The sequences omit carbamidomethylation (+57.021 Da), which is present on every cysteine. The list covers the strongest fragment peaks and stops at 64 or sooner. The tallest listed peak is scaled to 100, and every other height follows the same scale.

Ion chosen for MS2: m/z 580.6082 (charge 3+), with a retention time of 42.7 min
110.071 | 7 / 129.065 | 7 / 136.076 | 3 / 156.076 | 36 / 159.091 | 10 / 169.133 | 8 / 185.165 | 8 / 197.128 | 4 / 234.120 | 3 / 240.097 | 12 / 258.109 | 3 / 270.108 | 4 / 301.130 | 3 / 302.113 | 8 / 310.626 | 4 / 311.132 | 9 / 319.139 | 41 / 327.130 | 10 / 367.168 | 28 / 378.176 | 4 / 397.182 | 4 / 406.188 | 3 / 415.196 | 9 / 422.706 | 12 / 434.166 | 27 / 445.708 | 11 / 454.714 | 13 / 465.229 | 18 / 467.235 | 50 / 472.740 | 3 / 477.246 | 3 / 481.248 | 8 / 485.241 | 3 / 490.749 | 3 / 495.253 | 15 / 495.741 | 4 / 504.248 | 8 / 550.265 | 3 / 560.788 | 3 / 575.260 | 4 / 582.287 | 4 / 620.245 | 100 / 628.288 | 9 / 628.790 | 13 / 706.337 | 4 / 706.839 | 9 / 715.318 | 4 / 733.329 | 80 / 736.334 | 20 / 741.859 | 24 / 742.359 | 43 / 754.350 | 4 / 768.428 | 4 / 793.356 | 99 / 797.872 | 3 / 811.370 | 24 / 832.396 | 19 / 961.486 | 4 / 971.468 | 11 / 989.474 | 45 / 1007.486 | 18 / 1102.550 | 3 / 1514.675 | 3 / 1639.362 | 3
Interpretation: Q(+0.98)QARPGDGPVIWDYH (98%)
Modified residues: deamidation on Q1
Chemical formula: C78H110N22O24
Error: -2.0 ppm
Backbone bonds with an ion: 11 of 14
Protein match: Protein N-terminal glutamine amidohydrolase (NTAQ1, Q96HA8)
Position in protein: 67-81
Measured neutral mass: 1738.803 Da
Fragment annotation:
- y4, 620.25
- b8-H2O, 793.36
- y5, 733.33
- b4-H2O, 467.24
- b10-H2O, 989.47
- y2, 319.14
- y1, 156.08
- y5²⁺, 367.17
- y3, 434.17
- y13²⁺, 741.86
- b8, 811.37
- b7-H2O, 736.33
- y6, 832.40
- y7²⁺, 465.23
- b10, 1007.49
- b9²⁺, 454.71
- y11²⁺ isotope, 628.79
- b2-H2O, 240.10
- b9-H2O²⁺, 445.71
- int(PGDG), 327.13
- W immonium, 159.09
- y11²⁺, 628.29
- int(IWD), 415.20
- b3-H2O, 311.13
- b10²⁺, 504.25
- int(PV-CO), 169.13
- int(WD), 302.11
- H immonium, 110.07
- y5-H2O, 715.32
- int(PGD), 270.11
- y4²⁺, 310.63
- y12²⁺, 706.34
- b7, 754.35
- b8-H2O²⁺, 397.18
- int(PV), 197.13
- y2-H2O, 301.13
- b11²⁺, 560.79
- b4, 485.24
- Y immonium, 136.08
- b2, 258.11
- b8²⁺, 406.19
- b4-H2O²⁺, 234.12

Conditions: The sample comes from Homo sapiens. Fragmentation was done with HCD.